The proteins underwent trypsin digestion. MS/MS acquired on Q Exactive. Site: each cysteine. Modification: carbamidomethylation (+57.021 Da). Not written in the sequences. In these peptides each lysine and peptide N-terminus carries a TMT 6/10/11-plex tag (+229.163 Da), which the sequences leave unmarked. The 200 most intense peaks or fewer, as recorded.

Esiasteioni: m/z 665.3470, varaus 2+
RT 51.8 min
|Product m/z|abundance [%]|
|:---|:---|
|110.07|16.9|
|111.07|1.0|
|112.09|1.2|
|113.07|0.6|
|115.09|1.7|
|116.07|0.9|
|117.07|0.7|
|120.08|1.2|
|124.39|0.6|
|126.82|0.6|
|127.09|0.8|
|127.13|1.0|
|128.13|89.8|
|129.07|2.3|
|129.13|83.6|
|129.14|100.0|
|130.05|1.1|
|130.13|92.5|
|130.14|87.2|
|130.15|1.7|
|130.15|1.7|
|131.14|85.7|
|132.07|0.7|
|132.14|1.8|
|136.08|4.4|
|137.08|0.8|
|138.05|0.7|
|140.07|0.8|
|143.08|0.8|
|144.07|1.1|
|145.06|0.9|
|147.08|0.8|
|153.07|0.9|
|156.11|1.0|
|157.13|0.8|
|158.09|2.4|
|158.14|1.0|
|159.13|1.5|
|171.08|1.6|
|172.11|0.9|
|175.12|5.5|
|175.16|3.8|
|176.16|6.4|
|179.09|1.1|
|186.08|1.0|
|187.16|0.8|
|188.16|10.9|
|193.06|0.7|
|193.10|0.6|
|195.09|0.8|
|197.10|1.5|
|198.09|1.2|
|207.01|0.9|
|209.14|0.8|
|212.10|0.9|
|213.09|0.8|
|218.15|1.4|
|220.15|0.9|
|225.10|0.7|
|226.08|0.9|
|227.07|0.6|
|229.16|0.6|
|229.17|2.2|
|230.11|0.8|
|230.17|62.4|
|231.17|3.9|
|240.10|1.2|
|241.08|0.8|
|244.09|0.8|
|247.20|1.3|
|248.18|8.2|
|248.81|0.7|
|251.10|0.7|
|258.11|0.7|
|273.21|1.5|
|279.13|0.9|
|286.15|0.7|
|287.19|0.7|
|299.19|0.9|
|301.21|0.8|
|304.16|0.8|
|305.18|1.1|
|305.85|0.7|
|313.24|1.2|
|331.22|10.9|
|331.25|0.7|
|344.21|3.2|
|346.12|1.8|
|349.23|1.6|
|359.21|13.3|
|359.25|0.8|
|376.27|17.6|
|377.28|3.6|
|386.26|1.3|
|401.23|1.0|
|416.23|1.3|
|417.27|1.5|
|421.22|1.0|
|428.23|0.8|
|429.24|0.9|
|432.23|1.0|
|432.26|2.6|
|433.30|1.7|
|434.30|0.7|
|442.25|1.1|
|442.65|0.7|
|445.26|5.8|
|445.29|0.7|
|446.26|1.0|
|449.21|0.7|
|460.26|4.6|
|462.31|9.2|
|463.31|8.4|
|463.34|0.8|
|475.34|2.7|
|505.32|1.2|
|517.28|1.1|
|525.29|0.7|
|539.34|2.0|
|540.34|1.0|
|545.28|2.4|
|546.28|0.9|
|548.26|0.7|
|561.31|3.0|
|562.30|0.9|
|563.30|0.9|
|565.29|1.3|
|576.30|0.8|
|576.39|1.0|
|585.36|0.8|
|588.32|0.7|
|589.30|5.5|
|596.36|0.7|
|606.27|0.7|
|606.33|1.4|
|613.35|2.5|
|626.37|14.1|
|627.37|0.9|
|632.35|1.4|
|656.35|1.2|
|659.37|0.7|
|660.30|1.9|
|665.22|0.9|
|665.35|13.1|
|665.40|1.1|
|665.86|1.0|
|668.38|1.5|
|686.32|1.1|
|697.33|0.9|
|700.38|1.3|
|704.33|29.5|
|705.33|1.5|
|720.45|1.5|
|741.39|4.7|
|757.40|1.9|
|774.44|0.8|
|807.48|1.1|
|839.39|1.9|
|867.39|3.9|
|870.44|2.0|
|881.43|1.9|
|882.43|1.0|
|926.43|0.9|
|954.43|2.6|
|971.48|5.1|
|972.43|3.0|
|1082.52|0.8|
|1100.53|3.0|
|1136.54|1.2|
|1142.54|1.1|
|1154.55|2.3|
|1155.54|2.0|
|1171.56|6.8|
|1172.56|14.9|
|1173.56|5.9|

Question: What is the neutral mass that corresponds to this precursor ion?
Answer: Computed: 1328.679 Da. Method: (m/z − 1.00728) × 2.

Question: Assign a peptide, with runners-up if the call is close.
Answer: ETEDYSK
Conf.: 0.90
Alternative assignments: none

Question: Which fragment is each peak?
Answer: 127.13 = reporter ion; 128.13 = reporter ion; 129.13 = reporter ion; 129.14 = reporter ion; 130.13 = reporter ion; 130.14 = reporter ion; 130.15 = reporter ion; 130.15 = reporter ion; 131.14 = reporter ion; 132.14 = reporter ion isotope; 136.08 = immonium Y; 137.08 = immonium Y isotope; 230.17 = cleaved tag; 231.17 = cleaved tag isotope; 331.22 = a1; 346.12 = internal TED; 359.21 = b1; 359.25 = y1-NH3; 376.27 = y1; 377.28 = y1 isotope; 432.26 = a2; 442.25 = b2-H2O; 460.26 = b2; 463.31 = y2; 561.31 = a3; 589.30 = b3; 626.37 = y3; 627.37 = y3 isotope; 656.35 = parent-H2O^2; 665.35 = parent^2; 686.32 = b4-H2O; 704.33 = b4; 705.33 = b4 isotope; 741.39 = y4; 839.39 = a5; 867.39 = b5; 870.44 = y5; 926.43 = a6; 954.43 = b6; 971.48 = y6

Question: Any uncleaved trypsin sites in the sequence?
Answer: No missed sites.

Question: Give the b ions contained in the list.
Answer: b1, b2, b3, b4, b5 and b6.

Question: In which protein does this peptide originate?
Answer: Laminin subunit gamma-2 (LAMC2, Q13753), residues 781 to 787.